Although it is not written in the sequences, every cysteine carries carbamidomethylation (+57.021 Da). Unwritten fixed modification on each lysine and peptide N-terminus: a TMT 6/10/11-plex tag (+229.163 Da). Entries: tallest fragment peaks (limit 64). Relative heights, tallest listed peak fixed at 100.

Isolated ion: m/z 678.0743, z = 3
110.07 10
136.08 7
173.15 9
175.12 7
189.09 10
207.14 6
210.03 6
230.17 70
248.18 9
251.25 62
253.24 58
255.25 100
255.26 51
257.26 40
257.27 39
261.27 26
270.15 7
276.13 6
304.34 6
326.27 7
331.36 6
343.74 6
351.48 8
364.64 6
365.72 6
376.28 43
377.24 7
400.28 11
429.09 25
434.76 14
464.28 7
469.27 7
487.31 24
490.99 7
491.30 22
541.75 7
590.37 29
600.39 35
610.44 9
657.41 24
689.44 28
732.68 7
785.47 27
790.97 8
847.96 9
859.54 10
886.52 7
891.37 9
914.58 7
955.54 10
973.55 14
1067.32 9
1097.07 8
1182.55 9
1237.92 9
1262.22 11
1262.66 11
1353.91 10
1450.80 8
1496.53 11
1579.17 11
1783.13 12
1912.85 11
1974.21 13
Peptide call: GLSIGQTSLSAVVVDK - 0.99
Modified residues: only the fixed ones
Monoisotopic mass: 2031.1982 Da
Mass error: +1.4 ppm
Cleavages seen: 12 of 15
Protein: Nucleoporin 210 (A0A3Q2GIV8)
Protein positions: 1053-1068
Species: Cyprinodon variegatus
Observed mass: 2031.201 Da
Residues the ladder does not order: G1-L2, L9-S10, A11-V12
Interpreted peaks: tag ion (230.17); y1 (376.28); b2 (400.28); b3 (487.31); y2 (491.30); y3 (590.37); b4 (600.39); b5 (657.41); y4 (689.44); b6 (785.47); y6 (859.54); b7 (886.52); b8-18 (955.54); b8 (973.55)

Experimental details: This one is from Cyprinodon variegatus. Experimental condition: run type: fraction series; material: liver; sex: male; TMT mix: 5 ethinyl estradiol 100 ng/L pools and 5 solvent control (DMSO) pools; time: 7 days exposure. Digestion was done with trypsin. The instrument was LTQ Orbitrap Elite.